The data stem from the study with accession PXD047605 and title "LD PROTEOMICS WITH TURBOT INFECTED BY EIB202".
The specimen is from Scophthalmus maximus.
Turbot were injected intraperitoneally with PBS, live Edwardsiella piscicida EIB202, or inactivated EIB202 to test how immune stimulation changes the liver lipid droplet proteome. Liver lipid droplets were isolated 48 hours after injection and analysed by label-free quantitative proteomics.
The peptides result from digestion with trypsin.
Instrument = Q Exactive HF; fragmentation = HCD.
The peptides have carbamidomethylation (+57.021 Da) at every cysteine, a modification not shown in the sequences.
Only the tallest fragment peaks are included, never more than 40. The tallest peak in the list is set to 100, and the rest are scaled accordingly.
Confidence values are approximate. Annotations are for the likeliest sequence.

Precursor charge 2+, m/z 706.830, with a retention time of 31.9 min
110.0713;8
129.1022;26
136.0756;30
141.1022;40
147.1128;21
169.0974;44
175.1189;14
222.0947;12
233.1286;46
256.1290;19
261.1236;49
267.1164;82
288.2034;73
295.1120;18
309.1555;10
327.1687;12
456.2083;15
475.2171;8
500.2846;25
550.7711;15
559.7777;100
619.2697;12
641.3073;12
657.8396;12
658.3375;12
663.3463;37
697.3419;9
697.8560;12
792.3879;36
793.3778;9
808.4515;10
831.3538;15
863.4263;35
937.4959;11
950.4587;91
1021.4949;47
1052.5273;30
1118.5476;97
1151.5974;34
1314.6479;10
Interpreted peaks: 559.78 is y10^2, 1118.55 is y10, 950.46 is y8, 267.12 is a2, 288.20 is y2, 261.12 is int(YP), 1021.49 is y9, 233.13 is int(YP-CO), 169.10 is int(PA), 141.10 is int(PA-CO), 663.35 is y5, 792.39 is y6, 863.43 is y7, 136.08 is imm Y, 500.28 is y4, 256.13 is int(PAS), 295.11 is b2, 550.77 is y10-H2O^2, 456.21 is int(PASAE), 175.12 is y1, 619.27 is int(PASAEY), 641.31 is y11^2, 327.17 is int(PASA)
Possible sequences:
1) MYPASAEYPDLR 99%
Mods: none; Matched intensity: 79%; Bond coverage: 10 of 11; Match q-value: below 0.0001; Observed mass: 1411.645 Da; Residues the ladder does not order: P9-D10